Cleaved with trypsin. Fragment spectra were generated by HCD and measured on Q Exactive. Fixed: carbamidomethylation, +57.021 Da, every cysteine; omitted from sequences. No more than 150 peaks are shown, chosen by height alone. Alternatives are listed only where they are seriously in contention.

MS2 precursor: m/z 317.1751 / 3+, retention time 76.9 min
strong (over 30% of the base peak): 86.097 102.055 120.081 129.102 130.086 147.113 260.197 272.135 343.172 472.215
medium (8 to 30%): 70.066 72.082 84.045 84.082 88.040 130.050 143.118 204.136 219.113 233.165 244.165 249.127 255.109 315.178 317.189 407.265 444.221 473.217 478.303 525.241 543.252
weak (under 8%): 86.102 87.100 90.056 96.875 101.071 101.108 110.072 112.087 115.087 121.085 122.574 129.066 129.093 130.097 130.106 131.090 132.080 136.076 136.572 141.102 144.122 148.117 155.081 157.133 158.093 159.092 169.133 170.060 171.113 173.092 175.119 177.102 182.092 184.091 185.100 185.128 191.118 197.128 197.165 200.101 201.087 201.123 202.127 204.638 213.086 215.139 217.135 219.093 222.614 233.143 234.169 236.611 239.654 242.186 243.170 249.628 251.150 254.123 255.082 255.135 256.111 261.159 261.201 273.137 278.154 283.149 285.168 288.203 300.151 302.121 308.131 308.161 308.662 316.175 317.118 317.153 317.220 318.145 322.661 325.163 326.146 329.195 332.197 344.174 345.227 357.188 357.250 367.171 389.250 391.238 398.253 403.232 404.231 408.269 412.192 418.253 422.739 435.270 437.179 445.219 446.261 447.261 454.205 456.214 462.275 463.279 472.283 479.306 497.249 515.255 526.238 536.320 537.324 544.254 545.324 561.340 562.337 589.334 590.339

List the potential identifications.
#1 DRAEAFLK | very high

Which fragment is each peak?
147.113: y1+
260.197: y2+
407.265: y3+
204.136: y3++
478.303: y4+
239.654: y4++
272.135: b2+
136.572: b2++
343.172: b3+
472.215: b4+
236.611: b4++
543.252: b5+
129.102: y1-H2O+
130.086: y1-NH3+
242.186: y2-H2O+
243.170: y2-NH3+
589.334: y5-H2O+
254.123: b2-H2O+
255.109: b2-NH3+
325.163: b3-H2O+
326.146: b3-NH3+
454.205: b4-H2O+
525.241: b5-H2O+
88.040: a1+
315.178: a3+
444.221: a4+
515.255: a5+
173.092: internal AE-CO
191.118: internal AF-CO
201.087: internal AE
219.113: internal AF
233.165: internal FL-CO
261.159: internal FL
332.197: internal AFL
357.188: internal RAE
84.045: E-H2O immonium
84.082: K-NH3 immonium
86.097: L/I immonium
101.108: K immonium
102.055: E immonium
112.087: R-NH3 immonium
120.081: F immonium
87.100: L/I immonium iso1
121.085: F immonium iso1
131.090: y1-NH3+ iso1
148.117: y1+ iso1
204.638: y3++ iso1
234.169: internal FL-CO iso1
256.111: b2-NH3+ iso1
261.201: y2+ iso1
273.137: b2+ iso1
344.174: b3+ iso1
408.269: y3+ iso1
473.217: b4+ iso1
479.306: y4+ iso1
544.254: b5+ iso1
590.339: y5-H2O+ iso1

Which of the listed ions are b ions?
b2, b3, b4 and b5.